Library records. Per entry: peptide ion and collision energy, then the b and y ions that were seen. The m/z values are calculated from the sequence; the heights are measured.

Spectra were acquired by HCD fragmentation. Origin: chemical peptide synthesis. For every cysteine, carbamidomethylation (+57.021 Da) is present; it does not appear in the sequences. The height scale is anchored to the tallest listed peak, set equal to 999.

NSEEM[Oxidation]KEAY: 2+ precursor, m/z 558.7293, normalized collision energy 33
182.081 999 y1
202.082 331 b2
253.118 290 y2
331.125 121 b3
460.167 57 b4
510.256 266 y4
607.203 54 b5
657.291 158 y5
735.298 89 b6
786.334 225 y6
864.340 159 b7
915.376 154 y7
935.378 115 b8

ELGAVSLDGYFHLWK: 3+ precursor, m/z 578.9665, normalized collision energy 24
147.113 81 y1
243.134 135 b2
333.192 90 y2
475.748 52 y7++
533.261 323 y8++
583.335 55 y4
589.803 336 y9++
633.319 999 y10++
682.854 596 y11++
718.372 90 y12++
746.883 346 y13++
893.467 65 y6
950.488 98 y7
1065.515 447 y8
1178.599 85 y9
1265.631 66 y10

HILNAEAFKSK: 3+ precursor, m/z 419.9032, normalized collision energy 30
147.113 326 y1
234.145 385 y2
239.642 112 b4++
251.150 694 b2
255.158 146 y4++
275.161 46 b5++
290.676 203 y5++
355.198 96 y6++
362.240 357 y3
364.234 407 b3
390.716 44 y7++
478.277 915 b4
504.280 49 y9++
509.308 571 y4
549.314 999 b5
580.345 996 y5
678.357 282 b6
709.388 210 y6
749.394 52 b7
780.425 75 y7
894.468 62 y8

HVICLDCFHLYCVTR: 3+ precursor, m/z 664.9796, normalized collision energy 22
175.119 12 y1
237.135 276 b2
350.219 13 b3
474.740 24 y7++
591.763 76 b9++
628.289 97 y9++
648.305 75 b10++
685.803 39 y10++
698.329 102 y5
729.836 17 b11++
738.360 25 b6
742.345 20 y11++
811.413 57 y6
822.360 146 y12++
878.902 999 y13++
928.436 230 y14++
948.472 39 y7

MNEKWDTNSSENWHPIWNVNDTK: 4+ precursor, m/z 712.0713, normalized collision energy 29
147.113 270 y1
246.091 244 b2
248.160 537 y2
375.133 100 b3
402.671 79 b6++
477.230 207 y4
510.216 61 b8++
543.783 177 y9++
576.299 102 y5
612.312 156 y10++
689.308 79 b5
705.352 112 y11++
762.373 210 y12++
804.334 117 b6
824.384 135 y20+++
826.894 293 y13++
867.398 177 y21+++
870.410 554 y14++
876.421 339 y7
900.391 253 b22+++
905.413 581 y22+++
913.926 409 y15++
970.948 132 y16++
989.505 110 y8
1021.472 87 y17++
1086.558 999 y9
1172.025 88 y19++

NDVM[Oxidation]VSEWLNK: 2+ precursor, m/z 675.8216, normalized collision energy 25
147.113 107 y1
230.077 484 b2
261.156 224 y2
329.146 594 b3
374.240 98 y3
476.181 268 b4
511.752 33 y8++
560.319 171 y4
561.287 424 y9++
575.249 152 b5
689.362 106 y5
776.394 672 y6
875.462 555 y7
1022.498 999 y8
1090.487 45 b9
1121.566 207 y9
1204.530 34 b10

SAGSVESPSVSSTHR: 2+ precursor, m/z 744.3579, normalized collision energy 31
175.119 111 y1
216.098 127 b3
303.130 160 b4
435.725 122 y8++
479.241 95 y9++
587.290 145 y5
773.390 75 y7
870.443 999 y8
957.475 686 y9
1086.517 806 y10
1185.586 166 y11
1329.639 85 y13

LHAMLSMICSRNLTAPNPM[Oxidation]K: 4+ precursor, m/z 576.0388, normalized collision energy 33
147.113 521 y1
251.150 718 b2
301.652 626 y5++
322.187 504 b3
391.201 999 y3
453.228 355 b4
505.244 253 y4
566.312 360 b5
602.297 674 y5
622.824 131 y11++
653.344 353 b6
673.334 354 y6
702.840 490 y12++
784.384 350 b7

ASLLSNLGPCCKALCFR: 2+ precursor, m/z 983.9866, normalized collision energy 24
175.119 109 y1
272.160 87 b3
322.187 89 y2
482.218 199 y3
586.320 84 b6
595.302 174 y4
666.339 223 y5
691.331 65 y11++
699.404 289 b7
748.352 216 y12++
756.425 73 b8
791.868 458 y13++
848.410 363 y14++
904.952 194 y15++
1211.548 460 y9
1268.570 999 y10
1372.671 81 b13
1381.654 205 y11
1495.697 91 y12
1582.729 195 y13

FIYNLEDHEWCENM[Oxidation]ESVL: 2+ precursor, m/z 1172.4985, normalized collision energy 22
261.160 116 b2
424.223 72 b3
447.245 98 y4
594.280 128 y5
651.350 88 b5
708.323 167 y6
837.366 92 y7
875.862 184 b13++
895.420 74 b7
949.380 897 b14++
997.396 256 y8
1013.901 999 b15++
1032.479 85 b8
1042.422 152 y16++
1057.417 718 b16++
1106.951 362 b17++
1161.521 227 b9
1347.600 880 b10
1507.631 404 b11
1564.604 82 y12
1636.674 428 b12
1750.717 251 b13
1897.752 71 b14